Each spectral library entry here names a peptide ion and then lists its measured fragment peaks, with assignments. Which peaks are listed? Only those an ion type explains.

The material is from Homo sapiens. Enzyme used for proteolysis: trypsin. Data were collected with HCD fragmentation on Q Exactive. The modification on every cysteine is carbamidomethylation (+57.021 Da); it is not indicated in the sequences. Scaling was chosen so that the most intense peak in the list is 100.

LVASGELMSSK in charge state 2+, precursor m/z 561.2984
[185.165:100][a2] [909.435:46][y9] [213.160:37][b2] [321.177:14][y3] [143.118:12][int(VA-CO)]
[838.396:12][y8] [452.217:12][y4] [129.102:10][y1-H2O] [171.113:9][int(VA)] [565.303:9][y5]
[215.139:8][int(EL-CO)] [147.113:7][y1] [751.367:7][y7] [274.103:7][int(SGE)] [234.146:7][y2]
[159.076:5][int(AS)] [345.142:5][int(ASGE)] [300.155:4][int(GEL)] [102.056:4][immonium E] [891.420:4][y9-H2O]
[1008.503:4][y10] [131.082:3][int(AS-CO)] [130.086:3][y1-NH3] [243.134:3][int(EL)] [187.071:3][int(GE)]
[284.196:3][b3] [104.053:3][immonium M] [240.134:2][int(VAS-H2O)] [258.145:2][int(VAS)] [387.187:2][int(SGEL)]
[141.066:2][int(AS-H2O)]
Confidence: very strong, 99%